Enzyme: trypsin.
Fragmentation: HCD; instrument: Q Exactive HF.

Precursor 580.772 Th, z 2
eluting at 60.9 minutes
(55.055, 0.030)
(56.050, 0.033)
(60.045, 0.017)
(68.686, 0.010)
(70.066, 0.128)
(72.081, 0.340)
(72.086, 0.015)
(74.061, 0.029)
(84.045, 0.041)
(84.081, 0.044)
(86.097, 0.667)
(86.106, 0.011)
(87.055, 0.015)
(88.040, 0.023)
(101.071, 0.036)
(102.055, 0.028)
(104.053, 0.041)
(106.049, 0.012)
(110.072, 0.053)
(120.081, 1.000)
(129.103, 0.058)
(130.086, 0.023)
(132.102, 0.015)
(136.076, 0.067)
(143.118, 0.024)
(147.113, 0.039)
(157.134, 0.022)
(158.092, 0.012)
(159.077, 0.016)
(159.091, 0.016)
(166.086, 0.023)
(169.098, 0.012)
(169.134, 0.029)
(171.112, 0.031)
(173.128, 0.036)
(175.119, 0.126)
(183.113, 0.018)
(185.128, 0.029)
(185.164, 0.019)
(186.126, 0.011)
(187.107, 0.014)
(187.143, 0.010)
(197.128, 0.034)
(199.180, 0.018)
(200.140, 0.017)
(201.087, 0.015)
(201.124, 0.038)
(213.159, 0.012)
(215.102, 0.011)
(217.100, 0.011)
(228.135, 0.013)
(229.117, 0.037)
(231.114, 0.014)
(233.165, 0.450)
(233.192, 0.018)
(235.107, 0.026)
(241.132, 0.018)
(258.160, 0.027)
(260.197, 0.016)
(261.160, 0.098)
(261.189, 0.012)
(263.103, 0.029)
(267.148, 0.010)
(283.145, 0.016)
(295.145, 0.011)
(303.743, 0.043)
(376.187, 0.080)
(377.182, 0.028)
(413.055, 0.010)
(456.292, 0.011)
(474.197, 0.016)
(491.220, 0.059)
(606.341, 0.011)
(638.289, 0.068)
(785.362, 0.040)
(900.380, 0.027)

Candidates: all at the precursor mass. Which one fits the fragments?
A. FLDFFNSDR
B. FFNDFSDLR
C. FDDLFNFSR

A
In terms of matched b and y ions, the counts are 8 for A, 2 for B and 4 for C.

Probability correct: 0.99
Ion assignments: y1 = 175.119; y3 = 377.182; y4 = 491.220; y5 = 638.289; y6 = 785.362; y7 = 900.380; b2 = 261.160; b3 = 376.187; y1-NH3 = 158.092; y4-NH3 = 474.197; a2 = 233.165; internal LD-CO = 201.124; internal LD = 229.117; internal DF-CO = 235.107; internal DF = 263.103; internal FF-CO = 267.148; internal FF = 295.145; imm(S) = 60.045; imm(L/I) = 86.097; imm(N) = 87.055; imm(D) = 88.040; imm(F) = 120.081